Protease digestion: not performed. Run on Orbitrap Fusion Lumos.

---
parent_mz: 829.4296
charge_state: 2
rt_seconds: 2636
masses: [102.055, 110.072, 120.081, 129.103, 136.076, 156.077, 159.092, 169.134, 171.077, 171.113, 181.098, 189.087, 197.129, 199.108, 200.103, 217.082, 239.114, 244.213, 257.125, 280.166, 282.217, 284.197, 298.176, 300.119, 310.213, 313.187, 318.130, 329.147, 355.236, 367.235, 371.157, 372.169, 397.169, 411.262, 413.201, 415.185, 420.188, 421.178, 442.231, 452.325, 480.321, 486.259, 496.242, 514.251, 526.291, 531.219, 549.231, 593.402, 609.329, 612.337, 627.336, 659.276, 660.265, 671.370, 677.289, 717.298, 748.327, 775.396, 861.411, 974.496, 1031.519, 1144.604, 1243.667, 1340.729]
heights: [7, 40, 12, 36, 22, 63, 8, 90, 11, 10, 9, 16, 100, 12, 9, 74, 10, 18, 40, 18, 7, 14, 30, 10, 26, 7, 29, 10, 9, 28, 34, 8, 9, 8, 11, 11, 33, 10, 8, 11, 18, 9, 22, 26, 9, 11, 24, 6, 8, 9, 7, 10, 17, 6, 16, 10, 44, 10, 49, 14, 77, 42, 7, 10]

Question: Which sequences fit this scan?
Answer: TDTPVIGILAQEYTH
Match confidence: 0.99
Alternatives: none

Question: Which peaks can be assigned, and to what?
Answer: immonium E = 102.055 | immonium H = 110.072 | immonium Y = 136.076 | y1 = 156.077 | int PV-CO = 169.134 | int IG = 171.113 | int TP-H2O = 181.098 | a2 = 189.087 | int PV = 197.129 | int TP = 199.108 | int AQ = 200.103 | b2 = 217.082 | y2-H2O = 239.114 | y2 = 257.125 | int TPV-H2O = 280.166 | int IGI = 284.197 | int TPV = 298.176 | b3-H2O = 300.119 | int PVI = 310.213 | int LAQ = 313.187 | b3 = 318.130 | int AQE = 329.147 | int GILA = 355.236 | int PVIG = 367.235 | b4-H2O = 397.169 | int TPVI = 411.262 | int DTPV = 413.201 | b4 = 415.185 | y3 = 420.188 | int LAQE = 442.231 | int PVIGI = 480.321 | a5 = 486.259 | b5-H2O = 496.242 | b5 = 514.251 | y4-H2O = 531.219 | y4 = 549.231 | int PVIGIL = 593.402 | b6-H2O = 609.329 | b6 = 627.336 | y5-H2O = 659.276 | y5-NH3 = 660.265 | y5 = 677.289 | y6 = 748.327 | y7 = 861.411 | y8 = 974.496 | y9 = 1031.519 | y10 = 1144.604 | y11 = 1243.667 | y12 = 1340.729

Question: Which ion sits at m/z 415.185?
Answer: That's b4 at m/z 415.185, in other words the first 4 residues (TDTP), charge 1+.

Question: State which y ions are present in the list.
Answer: y1, y2, y3, y4, y5, y6, y7, y8, y9, y10, y11 and y12.

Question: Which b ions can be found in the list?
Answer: b2, b3, b4, b5 and b6.

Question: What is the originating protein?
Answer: folate gamma-glutamyl hydrolase (LOC103510655, A0A3Q0IW23), residues 33 to 47.